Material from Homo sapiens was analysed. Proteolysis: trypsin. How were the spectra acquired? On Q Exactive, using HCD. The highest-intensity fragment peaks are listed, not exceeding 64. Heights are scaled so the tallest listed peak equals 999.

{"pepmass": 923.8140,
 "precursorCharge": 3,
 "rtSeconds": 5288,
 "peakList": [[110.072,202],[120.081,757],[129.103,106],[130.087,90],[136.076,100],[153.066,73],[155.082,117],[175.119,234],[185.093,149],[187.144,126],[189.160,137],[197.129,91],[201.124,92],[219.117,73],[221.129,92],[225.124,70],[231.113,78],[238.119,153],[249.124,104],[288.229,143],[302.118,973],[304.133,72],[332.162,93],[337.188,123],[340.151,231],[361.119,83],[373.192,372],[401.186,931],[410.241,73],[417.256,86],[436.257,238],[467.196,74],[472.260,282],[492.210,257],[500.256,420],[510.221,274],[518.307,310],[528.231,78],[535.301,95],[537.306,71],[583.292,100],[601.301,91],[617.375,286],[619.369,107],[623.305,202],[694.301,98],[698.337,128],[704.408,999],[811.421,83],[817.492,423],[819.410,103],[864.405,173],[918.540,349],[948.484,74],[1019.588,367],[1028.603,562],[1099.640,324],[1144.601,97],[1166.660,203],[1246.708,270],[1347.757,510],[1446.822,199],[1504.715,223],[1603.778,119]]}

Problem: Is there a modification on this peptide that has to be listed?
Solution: Yes, list cyclisation to pyroglutamate on the N-terminus, carbamidomethylation on C12 and a diglycine remnant of ubiquitin on K23.

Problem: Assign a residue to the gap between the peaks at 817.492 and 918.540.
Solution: Gap of 101.048 observed, consistent with residue mass 101.048 for threonine (T).

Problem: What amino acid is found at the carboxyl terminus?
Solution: Arginine [R].

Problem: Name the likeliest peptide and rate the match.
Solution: (-17.03)-QLDSTIGIHPVC(+57.02)AEVFTTLSVTK(+114.04)R
Confidence: 99%

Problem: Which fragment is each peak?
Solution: 110.072 imm H, 120.081 imm F, 175.119 y1, 197.129 a2, 201.124 internal LS, 221.129 internal FT-CO, 225.124 b2, 231.113 internal FT-H2O, 249.124 internal FT, 340.151 b3, 361.119 internal C(+57.02)AE, 417.256 y2, 510.221 b5-H2O, 518.307 y3, 528.231 b5, 617.375 y4, 623.305 b6-H2O, 698.337 b7, 704.408 y5, 811.421 b8, 817.492 y6, 918.540 y7, 948.484 b9, 1019.588 y8, 1144.601 b11, 1166.660 y9, 1504.715 b14, 1603.778 b15

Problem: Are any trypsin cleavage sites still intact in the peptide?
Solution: No site was missed.

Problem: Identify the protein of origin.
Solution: Thioredoxin reductase 1, cytoplasmic (TXNRD1, Q16881), residues 614 to 637.